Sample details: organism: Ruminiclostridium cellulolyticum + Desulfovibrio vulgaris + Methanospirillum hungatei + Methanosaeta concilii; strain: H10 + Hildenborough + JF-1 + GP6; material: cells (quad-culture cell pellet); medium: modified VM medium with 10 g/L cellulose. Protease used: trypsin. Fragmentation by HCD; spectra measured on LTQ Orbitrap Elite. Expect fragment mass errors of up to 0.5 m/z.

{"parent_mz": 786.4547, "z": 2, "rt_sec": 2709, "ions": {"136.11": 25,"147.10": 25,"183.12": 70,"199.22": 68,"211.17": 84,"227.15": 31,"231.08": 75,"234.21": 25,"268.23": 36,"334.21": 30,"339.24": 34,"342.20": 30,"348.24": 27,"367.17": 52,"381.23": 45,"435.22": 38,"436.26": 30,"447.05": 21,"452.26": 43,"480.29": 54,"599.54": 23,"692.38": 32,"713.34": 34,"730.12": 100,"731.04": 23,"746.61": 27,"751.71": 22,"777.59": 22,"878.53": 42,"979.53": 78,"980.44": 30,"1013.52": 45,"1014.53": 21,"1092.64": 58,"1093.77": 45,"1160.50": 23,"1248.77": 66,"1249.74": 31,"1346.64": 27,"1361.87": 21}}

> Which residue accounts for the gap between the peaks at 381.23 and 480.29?
The separation is 99.06, consistent with valine (V) at residue mass 99.07.

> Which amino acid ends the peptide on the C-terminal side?
Lysine [K].

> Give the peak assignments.
147.10 y1+, 183.12 a2+, 211.17 b2+, 348.24 y4+, 381.23 b4+, 435.22 y5+, 480.29 b5+, 692.38 y8+, 730.12 y16++, 777.59 parent-H2O++, 878.53 y10+, 979.53 y11+, 980.44 y11+ iso1, 1092.64 y12+, 1093.77 y12+ iso1, 1248.77 y14+, 1249.74 y14+ iso1, 1361.87 y15+

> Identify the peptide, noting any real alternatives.
IPLGVLTSVTGVSGSGK (prob. 99%)